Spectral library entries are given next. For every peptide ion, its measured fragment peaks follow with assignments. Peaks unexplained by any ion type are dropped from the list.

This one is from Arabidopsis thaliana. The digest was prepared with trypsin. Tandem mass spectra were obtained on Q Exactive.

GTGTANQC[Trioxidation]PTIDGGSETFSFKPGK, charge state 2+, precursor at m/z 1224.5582
1818.838 7 [y(17)]
1667.836 100 [y(16)]
1649.834 12 [y(16)-18]
1469.733 16 [y(14)]
1356.650 92 [y(13)]
1338.633 10 [y(13)-18]
1241.623 25 [y(12)]
1187.521 10 [y(23)-17^2+]
1184.599 5 [y(11)]
1074.462 6 [b(21)^2+]
1040.553 1 [y(9)]
979.378 1 [b(10)]
961.375 8 [b(10)-18]
911.508 5 [y(8)]
834.419 6 [y(16)^2+]
810.467 5 [y(7)]
781.288 6 [b(8)]
763.270 3 [b(8)-18]
663.385 8 [y(6)]
630.293 5 [b(7)]
613.259 3 [b(7)-17]
612.268 5 [b(7)-18]
429.280 7 [y(4)]
Conf.: 0.90